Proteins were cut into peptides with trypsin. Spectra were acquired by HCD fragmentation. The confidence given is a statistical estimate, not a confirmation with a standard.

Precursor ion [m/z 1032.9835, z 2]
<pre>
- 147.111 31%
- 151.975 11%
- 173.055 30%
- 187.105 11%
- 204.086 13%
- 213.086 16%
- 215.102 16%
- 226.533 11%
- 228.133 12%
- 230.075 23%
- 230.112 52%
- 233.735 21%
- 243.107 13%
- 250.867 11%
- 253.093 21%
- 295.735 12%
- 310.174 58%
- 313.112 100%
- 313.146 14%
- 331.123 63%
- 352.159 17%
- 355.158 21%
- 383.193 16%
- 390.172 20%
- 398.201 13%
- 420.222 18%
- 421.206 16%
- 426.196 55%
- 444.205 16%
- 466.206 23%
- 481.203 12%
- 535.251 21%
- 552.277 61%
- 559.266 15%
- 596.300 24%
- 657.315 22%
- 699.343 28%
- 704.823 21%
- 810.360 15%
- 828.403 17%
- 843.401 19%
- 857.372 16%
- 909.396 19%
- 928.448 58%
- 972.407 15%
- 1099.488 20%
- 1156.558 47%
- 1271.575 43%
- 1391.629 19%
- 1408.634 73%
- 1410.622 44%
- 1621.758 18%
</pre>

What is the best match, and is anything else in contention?
[+43.0058]-EGTINVHDVETQFNQYK, 0.99

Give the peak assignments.
b3-H2O (313.112), y11 (1408.634), b3 (331.123), y4 (552.277), y7 (928.448), y2 (310.174), b4-H2O (426.196), int. TQ (230.112), y9 (1156.558), y10 (1271.575), y1 (147.111), b1 (173.055), y5 (699.343), b2 (230.075), b6 (657.315), y11²⁺ (704.823), y4-NH3 (535.251), int. HD (253.093), int. QFN (390.172), b8 (909.396), y11-NH3 (1391.629), y3-H2O (420.222), y13 (1621.758), int. VHD (352.159), y3-NH3 (421.206), int. DV (215.102), b4 (444.205), y6-NH3 (810.360), int. NQ (243.107), int. IN (228.133), int. HDVE (481.203), int. DV-CO (187.105)

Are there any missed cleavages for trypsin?
None present.

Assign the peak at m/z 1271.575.
m/z 1271.575, ion y10, the last 10 residues (DVETQFNQYK), charge 1+.